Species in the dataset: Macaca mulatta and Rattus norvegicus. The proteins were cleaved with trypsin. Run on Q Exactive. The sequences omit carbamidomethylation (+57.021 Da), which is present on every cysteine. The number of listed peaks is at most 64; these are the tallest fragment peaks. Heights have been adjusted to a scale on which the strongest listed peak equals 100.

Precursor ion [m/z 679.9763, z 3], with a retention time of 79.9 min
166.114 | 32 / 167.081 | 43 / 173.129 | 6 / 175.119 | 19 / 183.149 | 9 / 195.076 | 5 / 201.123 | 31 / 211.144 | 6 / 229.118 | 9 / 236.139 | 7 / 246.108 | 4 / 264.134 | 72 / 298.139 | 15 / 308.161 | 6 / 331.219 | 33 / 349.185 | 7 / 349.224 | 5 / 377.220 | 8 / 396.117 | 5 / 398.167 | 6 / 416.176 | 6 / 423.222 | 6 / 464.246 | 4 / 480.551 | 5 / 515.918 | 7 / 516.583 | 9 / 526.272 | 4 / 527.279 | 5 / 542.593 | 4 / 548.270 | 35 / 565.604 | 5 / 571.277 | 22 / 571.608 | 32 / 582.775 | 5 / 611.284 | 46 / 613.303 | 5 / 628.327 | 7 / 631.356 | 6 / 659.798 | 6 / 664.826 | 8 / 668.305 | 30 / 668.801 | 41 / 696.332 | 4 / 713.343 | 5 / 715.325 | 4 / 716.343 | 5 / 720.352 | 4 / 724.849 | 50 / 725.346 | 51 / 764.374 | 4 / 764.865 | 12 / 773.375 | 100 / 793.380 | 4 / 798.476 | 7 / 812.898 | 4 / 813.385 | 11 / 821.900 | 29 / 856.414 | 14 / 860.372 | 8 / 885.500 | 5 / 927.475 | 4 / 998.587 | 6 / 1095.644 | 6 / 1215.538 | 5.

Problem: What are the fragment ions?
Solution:
y2 2+: 166.114
y1: 175.119
internal PL-CO: 183.149
a2: 201.123
internal PL: 211.144
b2: 229.118
internal GST: 246.108
b3-H3PO4: 298.139
y2: 331.219
b3: 396.117
y4-NH3: 526.272
y15 3+: 548.270
y10 2+: 582.775
y11 2+: 611.284
y5-NH3: 613.303
y12-NH3 2+: 659.798
y12 2+: 668.305
y12 2+ 13C: 668.801
y13 2+: 724.849
y13 2+ 13C: 725.346
y14-H2O 2+: 764.374
y14-NH3 2+: 764.865
y14 2+: 773.375
y15-H2O 2+: 812.898
y15-NH3 2+: 813.385
y15 2+: 821.900
y16-H3PO4 2+: 856.414
y7-NH3: 860.372

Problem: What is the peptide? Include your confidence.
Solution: DLS(+79.97)PPLNGSTVSCSPDRR (prob. 99%)